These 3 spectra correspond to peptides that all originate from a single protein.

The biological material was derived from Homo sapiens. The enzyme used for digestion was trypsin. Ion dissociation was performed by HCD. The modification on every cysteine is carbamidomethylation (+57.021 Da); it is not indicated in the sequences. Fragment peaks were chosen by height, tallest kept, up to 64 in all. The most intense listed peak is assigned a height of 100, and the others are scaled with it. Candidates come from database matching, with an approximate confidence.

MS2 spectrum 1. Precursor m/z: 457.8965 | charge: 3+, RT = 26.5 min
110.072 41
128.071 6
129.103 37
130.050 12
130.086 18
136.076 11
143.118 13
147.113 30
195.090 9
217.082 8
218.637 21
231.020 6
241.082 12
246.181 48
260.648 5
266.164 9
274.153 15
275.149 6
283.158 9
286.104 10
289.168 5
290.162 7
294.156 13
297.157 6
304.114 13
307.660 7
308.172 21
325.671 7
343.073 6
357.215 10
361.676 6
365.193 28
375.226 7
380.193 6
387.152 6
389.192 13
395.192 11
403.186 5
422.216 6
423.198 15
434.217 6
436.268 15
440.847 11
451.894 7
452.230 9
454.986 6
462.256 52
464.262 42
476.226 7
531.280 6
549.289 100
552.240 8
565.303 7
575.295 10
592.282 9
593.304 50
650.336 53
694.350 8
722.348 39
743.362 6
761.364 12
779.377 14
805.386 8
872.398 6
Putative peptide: AVHGVEETSSEVK (confidence 0.99)
Matched peaks: 147.113 -> y1+; 246.181 -> y2+; 375.226 -> y3+; 462.256 -> y4+; 549.289 -> y5+; 275.149 -> y5++; 650.336 -> y6+; 325.671 -> y6++; 779.377 -> y7+; 434.217 -> y12+++; 308.172 -> b3+; 365.193 -> b4+; 464.262 -> b5+; 593.304 -> b6+; 297.157 -> b6++; 722.348 -> b7+; 361.676 -> b7++; 129.103 -> y1-H2O+; 130.086 -> y1-NH3+; 357.215 -> y3-H2O+; 531.280 -> y5-H2O+; 761.364 -> y7-H2O+; 592.282 -> y11-H2O++; 290.162 -> b3-H2O+; 575.295 -> b6-H2O+; 805.386 -> b8-H2O+; 143.118 -> a2+; 436.268 -> a5+; 694.350 -> a7+; 451.894 -> parent-H2O+++; 195.090 -> HG internal; 217.082 -> SE internal; 286.104 -> SSE-H2O internal; 294.156 -> VHG internal; 304.114 -> SSE internal; 403.186 -> SSEV internal; 423.198 -> HGVE internal; 110.072 -> imm. H; 452.230 -> parent-H2O+++ isotope

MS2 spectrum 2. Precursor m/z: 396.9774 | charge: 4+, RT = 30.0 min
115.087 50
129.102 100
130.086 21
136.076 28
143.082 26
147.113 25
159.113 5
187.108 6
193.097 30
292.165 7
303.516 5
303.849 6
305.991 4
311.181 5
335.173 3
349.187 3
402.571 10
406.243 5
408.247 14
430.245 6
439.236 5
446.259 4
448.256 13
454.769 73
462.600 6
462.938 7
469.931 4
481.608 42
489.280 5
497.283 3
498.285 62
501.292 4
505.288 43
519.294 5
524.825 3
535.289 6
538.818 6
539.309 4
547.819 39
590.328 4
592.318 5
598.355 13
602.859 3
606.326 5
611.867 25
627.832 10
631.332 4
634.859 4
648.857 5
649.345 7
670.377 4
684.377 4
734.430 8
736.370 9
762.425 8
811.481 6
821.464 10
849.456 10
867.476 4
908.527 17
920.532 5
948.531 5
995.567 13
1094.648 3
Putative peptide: AAGYKVSPGRPPGSIK (confidence 0.99)
Matched peaks: 147.113 -> y1+; 598.355 -> y6+; 811.481 -> y8+; 406.243 -> y8++; 908.527 -> y9+; 454.769 -> y9++; 303.516 -> y9+++; 995.567 -> y10+; 498.285 -> y10++; 547.819 -> y11++; 611.867 -> y12++; 408.247 -> y12+++; 462.600 -> y13+++; 481.608 -> y14+++; 505.288 -> y15+++; 143.082 -> b2+; 590.328 -> b6+; 129.102 -> y1-H2O+; 130.086 -> y1-NH3+; 446.259 -> y9-NH3++; 489.280 -> y10-H2O++; 538.818 -> y11-H2O++; 539.309 -> y11-NH3++; 602.859 -> y12-H2O++; 115.087 -> a2+; 159.113 -> VS-CO internal; 187.108 -> VS internal; 292.165 -> YK internal; 311.181 -> PGR internal; 349.187 -> GYK internal; 448.256 -> GYKV internal; 136.076 -> imm. Y; 462.938 -> y13+++ isotope

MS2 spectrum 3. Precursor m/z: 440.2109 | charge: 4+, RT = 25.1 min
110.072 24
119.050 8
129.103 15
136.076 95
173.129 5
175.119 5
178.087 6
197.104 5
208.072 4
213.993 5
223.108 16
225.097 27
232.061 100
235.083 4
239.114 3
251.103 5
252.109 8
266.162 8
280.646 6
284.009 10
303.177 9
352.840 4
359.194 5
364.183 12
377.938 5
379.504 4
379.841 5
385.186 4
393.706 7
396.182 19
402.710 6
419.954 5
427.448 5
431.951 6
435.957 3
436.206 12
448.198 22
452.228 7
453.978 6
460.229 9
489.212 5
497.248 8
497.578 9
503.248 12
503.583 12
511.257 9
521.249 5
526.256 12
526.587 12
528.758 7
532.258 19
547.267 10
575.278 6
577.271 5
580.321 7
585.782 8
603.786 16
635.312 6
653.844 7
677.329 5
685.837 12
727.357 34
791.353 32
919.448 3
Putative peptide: YSHTVNHKPMVCQ(deam)R (confidence 0.99)
Matched peaks: 175.119 -> y1+; 791.353 -> y6+; 396.182 -> y6++; 919.448 -> y7+; 460.229 -> y7++; 528.758 -> y8++; 352.840 -> y8+++; 585.782 -> y9++; 635.312 -> y10++; 685.837 -> y11++; 503.248 -> y12+++; 532.258 -> y13+++; 251.103 -> b2+; 489.212 -> b4+; 577.271 -> y9-NH3++; 677.329 -> y11-NH3++; 223.108 -> a2+; 435.957 -> parent-NH3++++; 452.228 -> HTVN internal; 110.072 -> imm. H; 136.076 -> imm. Y; 503.583 -> y12+++ isotope

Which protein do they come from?
UPF0461 protein C5orf24 (C5orf24, Q7Z6I8).

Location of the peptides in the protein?
YSHTVNHKPMVCQR (42-55), AAGYKVSPGRPPGSIK (131-146), AVHGVEETSSEVK (172-184).

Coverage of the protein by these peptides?
The covered part amounts to 43 of 188 residues (23%).